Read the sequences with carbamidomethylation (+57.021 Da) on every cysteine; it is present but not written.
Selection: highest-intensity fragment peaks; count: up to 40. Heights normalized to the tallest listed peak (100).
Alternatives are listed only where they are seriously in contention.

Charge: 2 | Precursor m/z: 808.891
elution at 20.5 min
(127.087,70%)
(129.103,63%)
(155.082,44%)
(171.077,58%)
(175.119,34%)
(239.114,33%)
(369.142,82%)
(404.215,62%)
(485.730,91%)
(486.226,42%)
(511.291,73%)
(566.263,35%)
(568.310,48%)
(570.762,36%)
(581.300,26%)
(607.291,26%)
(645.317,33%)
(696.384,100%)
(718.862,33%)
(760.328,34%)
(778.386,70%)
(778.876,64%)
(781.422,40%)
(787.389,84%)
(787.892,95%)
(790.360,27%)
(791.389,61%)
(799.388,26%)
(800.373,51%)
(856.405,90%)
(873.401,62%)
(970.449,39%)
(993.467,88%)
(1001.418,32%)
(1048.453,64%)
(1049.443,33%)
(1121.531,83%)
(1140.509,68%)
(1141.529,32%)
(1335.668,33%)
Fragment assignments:
175.119  y1
696.384  y7
856.405  y8
993.467  y9
1121.531  y10
1335.668  y12
718.862  y13²⁺
607.291  b5-NH3
1001.418  b8-NH3
800.373  prec-NH3²⁺
Best candidate: (+43.01)-HTTIQHCPANAPAR [more likely than not, 80%]

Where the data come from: Sample origin: Sporothrix sp. Extracellular vesicles were isolated from two sporotrichosis agents, Sporothrix brasiliensis and Sporothrix schenckii, grown on solid medium, and their protein cargo was characterised by label-free proteomics to find shared and species-specific components. Three biological replicates per species were run, mostly in technical duplicate. Proteins were proteolysed with trypsin. Spectra from Orbitrap Exploris 480, fragmentation method HCD.